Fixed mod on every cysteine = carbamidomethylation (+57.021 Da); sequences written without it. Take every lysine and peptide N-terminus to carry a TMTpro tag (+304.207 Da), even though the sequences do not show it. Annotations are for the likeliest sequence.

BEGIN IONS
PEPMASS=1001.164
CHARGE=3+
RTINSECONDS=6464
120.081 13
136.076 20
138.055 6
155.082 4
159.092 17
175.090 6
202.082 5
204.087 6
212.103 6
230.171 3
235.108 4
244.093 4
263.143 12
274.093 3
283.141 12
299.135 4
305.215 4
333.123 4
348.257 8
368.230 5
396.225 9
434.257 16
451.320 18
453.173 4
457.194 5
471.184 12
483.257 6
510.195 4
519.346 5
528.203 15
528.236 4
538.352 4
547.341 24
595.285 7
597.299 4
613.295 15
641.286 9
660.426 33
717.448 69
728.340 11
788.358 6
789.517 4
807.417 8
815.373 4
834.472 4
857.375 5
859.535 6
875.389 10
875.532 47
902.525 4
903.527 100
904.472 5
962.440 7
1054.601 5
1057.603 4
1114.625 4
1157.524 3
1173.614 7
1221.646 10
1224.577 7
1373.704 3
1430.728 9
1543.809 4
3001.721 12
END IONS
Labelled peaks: 263.143 (y2 +ML), 1224.577 (y12), 434.257 (b1 +E), 547.341 (b2 +I), 660.426 (b3 +I), 717.448 (b4 +G), 903.527 (b5 +W), 1057.603 (b7 +PG), 1114.625 (b8 +G), 1373.704 (b11 +SGD), 1430.728 (b12 +G), 1543.809 (b13 +I), 519.346 (a2), 875.532 (a5), 155.082 (internal-PG), 202.082 (internal-SN), 212.103 (internal-PGG), 235.108 (internal-FS), 283.141 (internal-PGGA), 299.135 (internal-PGGS), 333.123 (internal-SNM), 396.225 (internal-PGGAI), 471.184 (internal-PGGSGD), 483.257 (internal-PGGAIS), 120.081 (Imm-F), 136.076 (Imm-Y), 159.092 (Imm-W), 305.215 (tag ion)
Ranked matches:
1. EIIGWPGGSGDGIFSPGGAISNMYAML (90%)
Formula: C129[13C]7H206N30[15N]2O40S2
Share of listed intensity explained: 65%
Bond coverage: 12 of 26
Protein's organism: Rattus norvegicus

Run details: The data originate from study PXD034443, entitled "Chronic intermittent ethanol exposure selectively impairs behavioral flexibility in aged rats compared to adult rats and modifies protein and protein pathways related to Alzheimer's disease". Species: Rattus norvegicus. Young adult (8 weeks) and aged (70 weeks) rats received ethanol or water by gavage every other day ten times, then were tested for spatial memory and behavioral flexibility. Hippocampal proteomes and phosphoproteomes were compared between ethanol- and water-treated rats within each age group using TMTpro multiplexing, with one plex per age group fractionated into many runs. Sample details: material: hippocampus; time: young adult (8 weeks old at start); tmt mix: ethanol gavage and water gavage rats; fraction: 10. Enzyme used for proteolysis: trypsin. The data come from Q Exactive HF.